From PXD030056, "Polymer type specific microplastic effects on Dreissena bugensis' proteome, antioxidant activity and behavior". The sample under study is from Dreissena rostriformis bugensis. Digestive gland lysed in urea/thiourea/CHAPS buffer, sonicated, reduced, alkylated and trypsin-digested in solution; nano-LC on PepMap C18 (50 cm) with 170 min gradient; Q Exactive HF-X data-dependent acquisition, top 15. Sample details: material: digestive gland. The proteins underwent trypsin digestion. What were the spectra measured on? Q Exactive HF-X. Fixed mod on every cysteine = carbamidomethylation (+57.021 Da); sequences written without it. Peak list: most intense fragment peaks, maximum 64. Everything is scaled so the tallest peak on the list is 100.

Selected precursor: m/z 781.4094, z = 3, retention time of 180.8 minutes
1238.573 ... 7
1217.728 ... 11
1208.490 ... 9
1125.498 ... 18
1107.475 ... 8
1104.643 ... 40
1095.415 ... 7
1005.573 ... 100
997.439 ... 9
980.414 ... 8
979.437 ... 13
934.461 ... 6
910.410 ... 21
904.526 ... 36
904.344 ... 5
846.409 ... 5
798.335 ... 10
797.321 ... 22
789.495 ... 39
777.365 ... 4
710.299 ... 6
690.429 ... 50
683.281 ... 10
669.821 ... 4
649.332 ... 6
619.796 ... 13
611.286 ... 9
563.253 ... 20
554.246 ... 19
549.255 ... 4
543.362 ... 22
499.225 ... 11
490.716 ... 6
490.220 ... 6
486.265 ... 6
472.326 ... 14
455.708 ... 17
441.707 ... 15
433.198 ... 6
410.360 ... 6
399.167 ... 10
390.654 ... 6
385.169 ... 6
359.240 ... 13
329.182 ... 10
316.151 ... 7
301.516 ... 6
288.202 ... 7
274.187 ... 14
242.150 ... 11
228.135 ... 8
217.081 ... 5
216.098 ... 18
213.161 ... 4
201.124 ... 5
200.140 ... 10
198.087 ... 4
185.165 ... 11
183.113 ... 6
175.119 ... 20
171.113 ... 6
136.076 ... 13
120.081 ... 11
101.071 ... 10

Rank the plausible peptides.
SPDHM(+15.99)VNISQLVTDVFALAIR, probability 99%

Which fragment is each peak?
{"y9": 1005.573, "y6": 690.429, "y10": 1104.643, "y7": 789.495, "y8": 904.526, "y5": 543.362, "b7": 797.321, "b8": 910.410, "b10²⁺": 563.253, "y1": 175.119, "b10-H2O²⁺": 554.246, "b10": 1125.498, "int SQ": 216.098, "b8²⁺": 455.708, "y4": 472.326, "b9-H2O": 979.437, "y3": 359.240, "b11²⁺": 619.796, "y11": 1217.728, "b9²⁺": 499.225, "int QL": 242.150, "imm(F)": 120.081, "int LV-CO": 185.165, "imm(Q)": 101.071, "int ISQ": 329.182, "b7²⁺": 399.167, "b6": 683.281, "int NI-CO": 200.140, "b9": 997.439, "b11-NH3²⁺": 611.286, "b9-NH3": 980.414, "int NI": 228.135, "int VTD": 316.151, "b11": 1238.573, "y2": 288.202, "b9-H2O²⁺": 490.220, "b7-NH3²⁺": 390.654, "b9-NH3²⁺": 490.716, "int IS-H2O": 183.113, "int TD": 217.081, "b8-CH4SO": 846.409, "int IS": 201.124, "b14²⁺": 777.365, "int LV": 213.161, "int SQ-H2O": 198.087}

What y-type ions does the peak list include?
y1, y2, y3, y4, y5, y6, y7, y8, y9, y10 and y11.

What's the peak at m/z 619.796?
What appears at m/z 619.796 is b11²⁺, namely the first 11 residues (SPDHMVNISQL), charge 2+.

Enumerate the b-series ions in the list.
b6, b7, b8, b9, b10, b11 and b14.

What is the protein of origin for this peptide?
arginine--tRNA ligase (DPMN_108013, A0A9D4K7R2, Dreissena polymorpha), residues 73 to 93.